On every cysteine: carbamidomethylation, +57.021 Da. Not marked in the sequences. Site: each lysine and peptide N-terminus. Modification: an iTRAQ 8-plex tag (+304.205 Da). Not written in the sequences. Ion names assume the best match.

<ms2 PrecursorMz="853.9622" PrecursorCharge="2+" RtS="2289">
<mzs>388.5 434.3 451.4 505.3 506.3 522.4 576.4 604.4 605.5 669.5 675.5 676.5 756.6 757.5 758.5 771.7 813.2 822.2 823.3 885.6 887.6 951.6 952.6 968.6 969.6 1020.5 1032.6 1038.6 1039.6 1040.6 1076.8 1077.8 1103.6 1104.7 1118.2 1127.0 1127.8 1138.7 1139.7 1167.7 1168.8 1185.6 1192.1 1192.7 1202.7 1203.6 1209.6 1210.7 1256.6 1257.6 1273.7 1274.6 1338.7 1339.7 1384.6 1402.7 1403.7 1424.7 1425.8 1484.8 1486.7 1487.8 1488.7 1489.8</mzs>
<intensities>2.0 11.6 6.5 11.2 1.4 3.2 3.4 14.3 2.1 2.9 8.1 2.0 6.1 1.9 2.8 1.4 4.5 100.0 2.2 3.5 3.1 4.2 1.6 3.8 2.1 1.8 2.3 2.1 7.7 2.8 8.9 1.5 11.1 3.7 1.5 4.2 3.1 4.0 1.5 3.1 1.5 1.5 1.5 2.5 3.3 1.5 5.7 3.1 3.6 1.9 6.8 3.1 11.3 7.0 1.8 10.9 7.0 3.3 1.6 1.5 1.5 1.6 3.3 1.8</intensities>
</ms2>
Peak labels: y1 +K 451.4, y2 +A 522.4, y3 +F 669.5, y4 +S 756.6, y5 +E 885.6, y6 +M(+15.99) 1032.6, y7 +A 1103.6, y8 +V 1202.7, y9 +A 1273.7, b1 +E 434.3, b2 +A 505.3, b3 +V 604.4, b4 +A 675.5, b6 +M(+15.99)E 951.6, b7 +S 1038.6, b9 +FA 1256.6, b8-18 1167.7, a3 576.4, b2 M+1 506.3, b3 M+1 605.5, b4 M+1 676.5, y4 M+1 757.5, b6 M+1 952.6, y7 M+1 1104.7, b8-18 M+1 1168.8, y8 M+1 1203.6, b9 M+1 1257.6, y9 M+1 1274.6
Candidates: {"EAVAM(+15.99)ESFAK": 0.99}
Modifications: oxidation on M5
Molecular formula: C61[13C]14H123N17[15N]2O23S
Matched intensity: 36%
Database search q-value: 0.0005
Protein: T-complex protein 1 subunit beta (Cct2, Q5XIM9)
Measured neutral mass: 1705.910 Da

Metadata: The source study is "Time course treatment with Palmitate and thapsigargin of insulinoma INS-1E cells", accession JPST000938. The sample was taken from Rattus rattus. The enzyme used for digestion was trypsin. The peptide ions were fragmented by CID; the mass spectrometer was LTQ Orbitrap Velos. Fragment tolerance: 0.5 m/z.